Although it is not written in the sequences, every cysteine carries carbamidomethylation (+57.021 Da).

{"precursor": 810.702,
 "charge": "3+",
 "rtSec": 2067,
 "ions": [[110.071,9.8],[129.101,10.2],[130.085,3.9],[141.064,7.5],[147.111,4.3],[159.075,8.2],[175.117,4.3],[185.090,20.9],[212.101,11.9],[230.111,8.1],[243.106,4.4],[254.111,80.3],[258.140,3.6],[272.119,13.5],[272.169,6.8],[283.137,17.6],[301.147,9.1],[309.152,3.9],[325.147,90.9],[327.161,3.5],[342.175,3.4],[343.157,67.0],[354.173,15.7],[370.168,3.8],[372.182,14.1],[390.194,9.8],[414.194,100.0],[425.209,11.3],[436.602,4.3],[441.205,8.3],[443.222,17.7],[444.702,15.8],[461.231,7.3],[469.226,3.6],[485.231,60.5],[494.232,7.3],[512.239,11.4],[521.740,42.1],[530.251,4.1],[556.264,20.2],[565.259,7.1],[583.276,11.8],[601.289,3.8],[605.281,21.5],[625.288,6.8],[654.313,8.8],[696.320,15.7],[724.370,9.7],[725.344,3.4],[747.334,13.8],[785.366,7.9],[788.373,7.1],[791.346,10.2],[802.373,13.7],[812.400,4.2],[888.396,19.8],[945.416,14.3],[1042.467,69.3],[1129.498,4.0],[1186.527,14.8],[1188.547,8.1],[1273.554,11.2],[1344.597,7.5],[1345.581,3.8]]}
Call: [+43.0058]-AASAAAASAAAASAASGSPGPGEGSAGGEK (90%)
Mods: carbamylation on the N-terminus
Chemical formula: C96H156N32O42
Calculated monoisotopic mass: 2429.1055 Da
From protein: Transcription intermediary factor 1-beta (TRIM28, Q13263)
Position in protein: 2-31
Order not fixed by the main ion series: A1-A14, G22-E23, G24-S25, G27-E29
Identified fragments:
129.101 y1-H2O
130.085 y1-NH3
147.111 y1
212.101 int(GPG)
230.111 int(ASA)
258.140 y2-H2O
301.147 int(ASAA)
309.152 int(PGPG)
372.182 y4-H2O
390.194 y4
443.222 y5-H2O
444.702 y10²⁺
461.231 y5
521.740 y12²⁺
530.251 y6-H2O
565.259 y13²⁺
605.281 y7
791.346 y9
888.396 y10
945.416 y11
1042.467 y12
1129.498 y13
1186.527 y14
1273.554 y15
1344.597 y16

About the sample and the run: Source species: Homo sapiens. Proteolysis: trypsin. Dissociation method: HCD.